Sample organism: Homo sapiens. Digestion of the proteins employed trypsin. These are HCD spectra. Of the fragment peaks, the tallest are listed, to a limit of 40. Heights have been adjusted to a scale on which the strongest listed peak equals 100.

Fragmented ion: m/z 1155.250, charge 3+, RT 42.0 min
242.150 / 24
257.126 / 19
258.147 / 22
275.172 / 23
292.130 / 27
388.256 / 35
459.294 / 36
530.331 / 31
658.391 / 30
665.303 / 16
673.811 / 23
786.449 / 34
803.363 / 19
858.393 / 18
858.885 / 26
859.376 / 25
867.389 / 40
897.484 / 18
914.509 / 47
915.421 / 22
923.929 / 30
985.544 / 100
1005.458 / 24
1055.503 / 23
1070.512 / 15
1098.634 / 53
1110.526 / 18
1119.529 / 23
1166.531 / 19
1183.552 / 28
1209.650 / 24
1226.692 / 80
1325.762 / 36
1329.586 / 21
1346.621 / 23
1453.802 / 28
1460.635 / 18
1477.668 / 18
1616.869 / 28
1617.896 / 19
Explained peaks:
b2	242.15
int. QQ	257.13
y2-NH3	258.15
y2	275.17
int. YQ	292.13
y3	388.26
y4	459.29
y5	530.33
y6	658.39
b10-NH3++	665.30
b10++	673.81
y7	786.45
b12++	803.36
b13-H2O++	858.39
b13-NH3++	858.89
b13++	867.39
y8-NH3	897.48
y8	914.51
b14-NH3++	915.42
b14++	923.93
y9	985.54
b15++	1005.46
b8	1055.50
y10	1098.63
b17-NH3++	1110.53
b9-NH3	1166.53
b9	1183.55
y11-NH3	1209.65
y11	1226.69
y12	1325.76
b10-NH3	1329.59
b10	1346.62
y13	1453.80
b11-NH3	1460.64
b11	1477.67
y14	1616.87
Peptide matches:
- QLQEQHYQQYMQQLYQVQLAQQQAALQK with an M+1 precursor: 90%
Mods: none; Formula: C152H236N44O47S; Calculated mass: 3461.7150 Da; Share of listed intensity explained: 93%; Taxon: Homo sapiens; Neutral mass: 3462.728 Da (M+1 peak)